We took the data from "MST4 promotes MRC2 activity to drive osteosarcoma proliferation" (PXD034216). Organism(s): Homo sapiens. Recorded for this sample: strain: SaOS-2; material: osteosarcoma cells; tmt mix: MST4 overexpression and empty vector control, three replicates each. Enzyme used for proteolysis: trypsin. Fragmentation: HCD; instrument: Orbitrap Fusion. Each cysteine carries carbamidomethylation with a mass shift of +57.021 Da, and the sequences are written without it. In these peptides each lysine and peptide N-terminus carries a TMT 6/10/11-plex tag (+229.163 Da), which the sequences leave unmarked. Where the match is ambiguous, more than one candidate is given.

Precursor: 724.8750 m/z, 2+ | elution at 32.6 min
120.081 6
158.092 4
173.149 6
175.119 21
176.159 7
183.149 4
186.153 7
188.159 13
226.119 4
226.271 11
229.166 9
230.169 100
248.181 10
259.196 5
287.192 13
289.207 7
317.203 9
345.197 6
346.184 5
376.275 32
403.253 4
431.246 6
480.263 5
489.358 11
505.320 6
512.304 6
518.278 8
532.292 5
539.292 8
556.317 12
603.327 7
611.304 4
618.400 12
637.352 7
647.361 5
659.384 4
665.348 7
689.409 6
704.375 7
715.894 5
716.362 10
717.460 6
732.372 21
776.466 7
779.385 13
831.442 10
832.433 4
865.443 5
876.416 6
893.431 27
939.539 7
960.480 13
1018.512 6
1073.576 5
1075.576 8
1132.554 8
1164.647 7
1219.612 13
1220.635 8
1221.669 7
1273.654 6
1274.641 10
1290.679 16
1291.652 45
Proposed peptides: {"SNSFNNPLGNR": "99%"}
Elemental formula: C58[13C]4H98N19[15N]O20; Error: -1.1 ppm; Cleavages seen: 8 of 10; From protein: Serine/threonine-protein kinase LATS1 (LATS1, O95835); Protein positions: 462-472; Species: Homo sapiens; Residues the ladder does not order: P7-L8, G9-N10
Ion assignments:
120.081 6 imm(F)
158.092 4 y1-NH3
173.149 6 ?
175.119 21 y1
176.159 7 ?
183.149 4 ?
186.153 7 ?
188.159 13 ?
226.119 4 ?
226.271 11 ?
229.166 9 ?
230.169 100 cleaved tag
248.181 10 ?
259.196 5 ?
287.192 13 ?
289.207 7 a1
317.203 9 b1
345.197 6 ?
346.184 5 y3
376.275 32 ?
403.253 4 a2
431.246 6 b2
480.263 5 ?
489.358 11 ?
505.320 6 ?
512.304 6 ?
518.278 8 b3
532.292 5 ?
539.292 8 y5-NH3
556.317 12 y5
603.327 7 ?
611.304 4 ?
618.400 12 ?
637.352 7 a4
647.361 5 ?
659.384 4 ?
665.348 7 b4
689.409 6 ?
704.375 7 ?
715.894 5 ?
716.362 10 parent-NH3^2+
717.460 6 ?
732.372 21 ?
776.466 7 ?
779.385 13 b5
831.442 10 ?
832.433 4 ?
865.443 5 a6
876.416 6 b6-NH3
893.431 27 b6
939.539 7 ?
960.480 13 ?
1018.512 6 y9
1073.576 5 ?
1075.576 8 ?
1132.554 8 y10
1164.647 7 ?
1219.612 13 ?
1220.635 8 ?
1221.669 7 ?
1273.654 6 ?
1274.641 10 b10
1290.679 16 ?
1291.652 45 ?